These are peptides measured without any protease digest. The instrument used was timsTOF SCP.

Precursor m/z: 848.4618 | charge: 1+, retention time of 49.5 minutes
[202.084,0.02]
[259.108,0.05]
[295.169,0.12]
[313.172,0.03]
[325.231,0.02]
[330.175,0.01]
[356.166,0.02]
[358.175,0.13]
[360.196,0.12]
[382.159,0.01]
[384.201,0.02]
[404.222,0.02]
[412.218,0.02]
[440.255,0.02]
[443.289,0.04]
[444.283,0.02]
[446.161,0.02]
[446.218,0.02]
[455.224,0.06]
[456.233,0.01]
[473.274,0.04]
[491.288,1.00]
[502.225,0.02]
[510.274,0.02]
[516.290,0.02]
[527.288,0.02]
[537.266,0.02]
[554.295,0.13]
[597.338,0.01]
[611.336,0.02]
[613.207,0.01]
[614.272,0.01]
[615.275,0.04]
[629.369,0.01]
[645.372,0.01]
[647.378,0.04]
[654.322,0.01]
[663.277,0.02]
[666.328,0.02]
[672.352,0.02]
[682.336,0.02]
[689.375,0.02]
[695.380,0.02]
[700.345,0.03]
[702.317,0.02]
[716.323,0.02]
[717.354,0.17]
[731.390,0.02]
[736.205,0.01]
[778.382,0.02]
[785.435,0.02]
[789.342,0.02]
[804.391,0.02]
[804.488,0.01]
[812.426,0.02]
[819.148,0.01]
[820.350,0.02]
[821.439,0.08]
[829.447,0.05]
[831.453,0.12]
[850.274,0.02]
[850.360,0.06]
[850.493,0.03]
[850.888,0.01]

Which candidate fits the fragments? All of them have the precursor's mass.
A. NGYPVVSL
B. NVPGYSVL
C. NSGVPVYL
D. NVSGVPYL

Choice C (NSGVPVYL). Matches (b and y ions) = 1 for A, 1 for B, 9 for C and 5 for D.

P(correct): 99%
Identified fragments: b2 202.084 | b3 259.108 | y2 295.169 | a4 330.175 | b4 358.175 | int. PVY 360.196 | b5 455.224 | b5+i 456.233 | y4-18 473.274 | y4 491.288 | b6-17 537.266 | b6 554.295 | y6 647.378 | b7-17 700.345 | b7 717.354 | precursor-17 831.453